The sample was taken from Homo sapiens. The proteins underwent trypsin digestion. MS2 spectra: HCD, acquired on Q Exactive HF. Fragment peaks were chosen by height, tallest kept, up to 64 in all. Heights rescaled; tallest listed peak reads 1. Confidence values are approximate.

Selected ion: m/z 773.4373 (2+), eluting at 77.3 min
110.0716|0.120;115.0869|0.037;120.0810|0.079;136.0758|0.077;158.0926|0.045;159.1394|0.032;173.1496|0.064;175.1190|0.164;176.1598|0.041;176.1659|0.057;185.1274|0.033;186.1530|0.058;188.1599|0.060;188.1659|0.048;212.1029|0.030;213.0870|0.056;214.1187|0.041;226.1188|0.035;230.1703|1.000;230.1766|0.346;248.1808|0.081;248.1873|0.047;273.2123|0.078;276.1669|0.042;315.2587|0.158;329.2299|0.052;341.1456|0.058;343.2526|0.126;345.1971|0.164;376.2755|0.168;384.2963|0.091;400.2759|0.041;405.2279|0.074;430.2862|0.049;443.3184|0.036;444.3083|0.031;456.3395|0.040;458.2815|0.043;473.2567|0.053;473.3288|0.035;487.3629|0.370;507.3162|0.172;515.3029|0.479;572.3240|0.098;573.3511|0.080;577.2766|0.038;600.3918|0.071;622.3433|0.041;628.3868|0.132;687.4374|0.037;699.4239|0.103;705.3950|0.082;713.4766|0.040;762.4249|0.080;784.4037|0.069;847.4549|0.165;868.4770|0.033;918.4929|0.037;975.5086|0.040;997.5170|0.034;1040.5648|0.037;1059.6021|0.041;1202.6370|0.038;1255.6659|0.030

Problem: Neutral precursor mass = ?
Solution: Subtract 1.00728 from the m/z and multiply the result by 2: 1544.860 Da.

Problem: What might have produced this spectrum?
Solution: (tmt)-IGDLAPQDMK(tmt)
Confidence in the match: 99%

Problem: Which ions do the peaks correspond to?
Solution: [(376.2755, "y(1) +K(tmt)"), (507.3162, "y(2) +M"), (622.3433, "y(3) +D"), (847.4549, "y(5) +PQ"), (918.4929, "y(6) +A"), (343.2526, "b(1) +(tmt)-I"), (400.2759, "b(2) +G"), (515.3029, "b(3) +D"), (628.3868, "b(4) +L"), (699.4239, "b(5) +A"), (315.2587, "a(1)"), (600.3918, "a(4)"), (341.1456, "int PQD"), (230.1703, "whole tag")]
Probably mixed in: (tmt)-DLNPDVNVFQR, 2+, precursor 773.42. Ions: y(1) 175.1190, b(2) 458.2815, b(3) 572.3240, y(6) 762.4249, b(5) 784.4037, b(7) 997.5170